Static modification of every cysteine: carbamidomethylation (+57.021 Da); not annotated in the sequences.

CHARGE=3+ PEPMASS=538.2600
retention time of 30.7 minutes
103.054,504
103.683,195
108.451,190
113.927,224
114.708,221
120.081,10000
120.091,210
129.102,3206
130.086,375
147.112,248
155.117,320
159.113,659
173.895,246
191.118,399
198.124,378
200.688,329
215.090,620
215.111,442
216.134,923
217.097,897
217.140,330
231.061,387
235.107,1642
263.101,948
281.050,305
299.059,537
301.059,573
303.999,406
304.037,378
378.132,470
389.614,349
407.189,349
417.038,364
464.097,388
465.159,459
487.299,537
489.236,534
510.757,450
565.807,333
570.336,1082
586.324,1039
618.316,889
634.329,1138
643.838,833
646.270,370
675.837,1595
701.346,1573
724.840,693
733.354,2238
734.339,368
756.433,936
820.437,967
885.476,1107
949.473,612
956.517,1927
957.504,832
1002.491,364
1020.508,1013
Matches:
  FDDSKAESVM[Oxidation]RPSK	99%
Molecular formula: C67H109N19O25S
Precursor error: +1.2 ppm
Intensity explained: 76%
Bond coverage: 10 of 13
Stretches of unproven order: S8-V9, R11-S13
Matched peaks:
147.112  y1
487.299  y4
634.329  y5
820.437  y7
949.473  y8
1020.508  y9
510.757  y9^2
618.316  y11^2
675.837  y12^2
733.354  y13^2
489.236  y13^3
263.101  b2
378.132  b3
465.159  b4
129.102  y1-H2O
130.086  y1-NH3
216.134  y2-H2O
570.336  y5-CH4SO
756.433  y7-CH4SO
885.476  y8-CH4SO
956.517  y9-CH4SO
1002.491  y9-H2O
565.807  y10-H2O^2
586.324  y11-CH4SO^2
643.838  y12-CH4SO^2
701.346  y13-CH4SO^2
235.107  a2
231.061  int. DD
120.081  immonium F
217.140  y2-H2O 13C

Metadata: The sample derives from Helicobacter cinaedi CCUG 18818 = ATCC BAA-847. Bacterial cells lysed in SDS/urea, reduced with DTT, alkylated with iodoacetamide, trypsin digested, StageTip desalted; nanoLC on 50 cm C18 column, Q Exactive HF-X DDA top-15 HCD; Mascot and X! Tandem search. The sample was digested using trypsin.